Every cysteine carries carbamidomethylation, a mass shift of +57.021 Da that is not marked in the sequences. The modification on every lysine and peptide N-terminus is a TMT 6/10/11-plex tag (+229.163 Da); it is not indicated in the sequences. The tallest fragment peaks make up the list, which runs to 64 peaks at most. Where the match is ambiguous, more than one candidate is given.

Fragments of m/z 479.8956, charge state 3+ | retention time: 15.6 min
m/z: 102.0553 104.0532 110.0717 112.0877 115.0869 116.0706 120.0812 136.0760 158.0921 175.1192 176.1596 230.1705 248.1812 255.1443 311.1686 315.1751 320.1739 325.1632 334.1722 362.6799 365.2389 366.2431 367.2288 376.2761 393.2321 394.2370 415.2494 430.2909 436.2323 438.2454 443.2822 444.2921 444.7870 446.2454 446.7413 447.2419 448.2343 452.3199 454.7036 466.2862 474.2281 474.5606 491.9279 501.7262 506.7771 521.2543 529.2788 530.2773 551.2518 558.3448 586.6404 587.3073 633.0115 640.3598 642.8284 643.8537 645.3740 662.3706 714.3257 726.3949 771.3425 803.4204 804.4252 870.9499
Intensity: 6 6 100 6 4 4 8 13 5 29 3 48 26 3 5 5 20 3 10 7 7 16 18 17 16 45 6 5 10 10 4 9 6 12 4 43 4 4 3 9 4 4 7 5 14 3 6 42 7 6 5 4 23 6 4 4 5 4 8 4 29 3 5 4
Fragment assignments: {"y1": 175.12, "y3": 436.23, "y4": 551.25, "y5": 714.33, "y6": 771.34, "y7^2+": 454.70, "b2": 415.25, "b3": 530.28, "b4^2+": 334.17, "b5^2+": 362.68, "b7^2+": 501.73, "y1-NH3": 158.09, "b4-H2O^2+": 325.16, "immonium H": 110.07, "immonium R-NH3": 112.09, "immonium F": 120.08, "immonium Y": 136.08, "whole tag": 230.17}
Candidates: {"ANDHGYDNFR": 0.99}
PTMs: only the fixed ones
Precursor error: +1.0 ppm
Backbone bonds with an ion: 7 of 9
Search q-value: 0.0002
Source protein: Endothelin receptor type B (Ednrb, P21451)
Organism: Rattus norvegicus
Measured neutral mass: 1436.665 Da
Order not fixed by the main ion series: A1-N2, N8-F9

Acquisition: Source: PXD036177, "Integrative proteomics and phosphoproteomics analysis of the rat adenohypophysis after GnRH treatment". The sample comes from Rattus norvegicus. The sample: material: adenohypophysis; multiplexed conditions: negative control and GnRH (gonadorelin) treated. Protease: trypsin. Instrument: Q Exactive HF; fragmentation: HCD.